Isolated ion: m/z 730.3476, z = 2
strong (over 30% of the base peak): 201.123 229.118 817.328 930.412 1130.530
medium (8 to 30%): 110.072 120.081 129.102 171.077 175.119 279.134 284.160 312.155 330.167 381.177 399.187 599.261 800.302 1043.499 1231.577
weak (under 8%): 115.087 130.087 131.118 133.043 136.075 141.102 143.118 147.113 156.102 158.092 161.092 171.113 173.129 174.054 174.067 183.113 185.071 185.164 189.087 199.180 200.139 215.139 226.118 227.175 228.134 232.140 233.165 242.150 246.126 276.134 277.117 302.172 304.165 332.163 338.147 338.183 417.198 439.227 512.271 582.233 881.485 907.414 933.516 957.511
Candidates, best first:
  DITSIIW[Dioxidation]C[Carbamidomethyl]TYR, 0.90
Mods: dioxidation on W7 and carbamidomethylation on C8; Elemental formula: C64H98N16O21S; Theoretical neutral mass: 1458.6813 Da; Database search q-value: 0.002; Neutral mass: 1458.681 Da
Marked peaks: 201.12 a2 | 930.41 y6 | 229.12 b2 | 1130.53 y8 | 817.33 y5 | 1231.58 y9 | 800.30 y5-NH3 | 1043.50 y7 | 175.12 y1 | 399.19 b4-H2O | 599.26 y4 | 312.16 b3-H2O | 171.08 int TS-H2O | 330.17 b3 | 136.08 imm Y | 199.18 int II-CO | 439.23 y3 | 338.18 y2 | 189.09 int TS | 304.17 int IW[Dioxidation]-CO | 215.14 int IT | 512.27 b5-H2O | 302.17 a3 | 161.09 int TS-CO | 158.09 y1-NH3 | 227.18 int II | 417.20 b4 | 133.04 imm C(cam) | 332.16 int IW[Dioxidation] | 582.23 y4-NH3

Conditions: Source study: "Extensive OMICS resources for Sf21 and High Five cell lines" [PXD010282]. Species listed for the study: Spodoptera frugiperda and Trichoplusia ni. Sample details: strain: Sf21; material: cells; extract: tryptic peptides, high pH reversed-phase prefractionated; method: MaxQuant Andromeda peak list, HCD FTMS. Enzyme used for proteolysis: trypsin. Fragment m/z values are singly charged equivalents where a charge could be assigned, and as recorded otherwise.